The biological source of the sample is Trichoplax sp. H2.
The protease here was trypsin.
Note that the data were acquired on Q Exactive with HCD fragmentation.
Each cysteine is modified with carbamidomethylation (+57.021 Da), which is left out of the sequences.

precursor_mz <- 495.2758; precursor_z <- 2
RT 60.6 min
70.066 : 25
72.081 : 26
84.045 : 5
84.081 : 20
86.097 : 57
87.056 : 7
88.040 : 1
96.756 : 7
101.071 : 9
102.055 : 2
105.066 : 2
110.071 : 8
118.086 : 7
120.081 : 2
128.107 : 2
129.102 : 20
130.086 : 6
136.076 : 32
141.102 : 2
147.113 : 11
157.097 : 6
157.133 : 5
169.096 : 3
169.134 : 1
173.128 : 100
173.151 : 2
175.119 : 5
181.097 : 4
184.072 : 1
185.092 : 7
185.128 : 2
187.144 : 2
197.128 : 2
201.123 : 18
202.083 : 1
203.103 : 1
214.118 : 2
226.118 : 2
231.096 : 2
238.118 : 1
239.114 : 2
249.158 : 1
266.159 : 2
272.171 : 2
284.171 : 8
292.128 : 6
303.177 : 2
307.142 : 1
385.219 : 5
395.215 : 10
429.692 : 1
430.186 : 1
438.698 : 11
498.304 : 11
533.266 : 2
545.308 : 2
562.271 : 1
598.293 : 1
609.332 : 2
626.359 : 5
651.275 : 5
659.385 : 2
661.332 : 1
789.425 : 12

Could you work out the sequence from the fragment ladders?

Precursor m/z = 495.2758, charge = 2+, neutral mass = 988.537 Da.

y series, read from the C-terminus, beginning at water plus a proton (19.018):
y1 147.113: +128.095 = K
y2 284.171: +137.058 = H
y3 385.219: +101.048 = T
y4 498.304: +113.085 = L/I
y5 626.359: +128.055 = Q
y6 789.425: +163.066 = Y
Step from the final y ion to the whole peptide (MH+): 200.12 = a gap that could be L/I + S, or T + V

So far the sequence reads {200.12}YQLTHK, with masses in place of the unread parts. I and L are not distinguished.

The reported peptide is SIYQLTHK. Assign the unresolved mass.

SI weighs 200.116, for the gap of 200.12.
The whole peptide comes to 988.534 Da, against 988.537 measured.

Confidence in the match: 99%
Annotation: 84.045 -> immonium Q-NH3, 84.081 -> immonium K-NH3, 86.097 -> immonium L/I, 101.071 -> immonium Q, 110.071 -> immonium H, 129.102 -> y1-H2O+, 130.086 -> y1-NH3+, 136.076 -> immonium Y, 147.113 -> y1+, 173.128 -> a2+, 201.123 -> b2+, 239.114 -> internal-TH, 266.159 -> y2-H2O+, 284.171 -> y2+, 292.128 -> internal-YQ, 385.219 -> y3+, 395.215 -> y6++, 498.304 -> y4+, 609.332 -> y5-NH3+, 626.359 -> y5+, 789.425 -> y6+